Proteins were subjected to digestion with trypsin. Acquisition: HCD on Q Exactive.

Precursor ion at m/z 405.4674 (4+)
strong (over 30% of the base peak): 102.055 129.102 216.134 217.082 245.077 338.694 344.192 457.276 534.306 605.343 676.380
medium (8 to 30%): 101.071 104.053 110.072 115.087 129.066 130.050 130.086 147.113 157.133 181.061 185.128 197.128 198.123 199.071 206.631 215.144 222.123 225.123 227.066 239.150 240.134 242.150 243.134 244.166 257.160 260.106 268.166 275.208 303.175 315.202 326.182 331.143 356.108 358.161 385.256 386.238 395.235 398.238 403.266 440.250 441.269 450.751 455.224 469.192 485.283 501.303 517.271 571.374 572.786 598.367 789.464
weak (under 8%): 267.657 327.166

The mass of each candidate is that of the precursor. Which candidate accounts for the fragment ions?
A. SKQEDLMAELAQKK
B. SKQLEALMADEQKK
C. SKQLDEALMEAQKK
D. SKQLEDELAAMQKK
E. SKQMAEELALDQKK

D = SKQLEDELAAMQKK. b and y ions matched in the spectrum: 5 for A, 7 for B, 6 for C, 15 for D and 5 for E.

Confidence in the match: confident
Identified fragments: imm. Q (101.071), imm. E (102.055), imm. M (104.053), y1-H2O (129.102), y1-NH3 (130.086), y1 (147.113), internal LA-CO (157.133), internal LA (185.128), b2-H2O (198.123), b2 (216.134), internal ED-CO (217.082), internal LE-H2O (225.123), internal ED-H2O (227.066), internal QL (242.150), internal LE (243.134), internal ED (245.077), internal KQ (257.160), internal MQ (260.106), y4 2+ (267.657), y2 (275.208), y5 2+ (303.175), b3-H2O (326.182), b3-NH3 (327.166), internal AMQ (331.143), y6 2+ (338.694), b3 (344.192), internal LED (358.161), y3-H2O (385.256), y3-NH3 (386.238), y7 2+ (395.235), y3 (403.266), b4-NH3 (440.250), y8-H2O 2+ (450.751), b4 (457.276), y9 2+ (517.271), y4 (534.306), y10-H2O 2+ (572.786), y5 (605.343), y6 (676.380), y7 (789.464)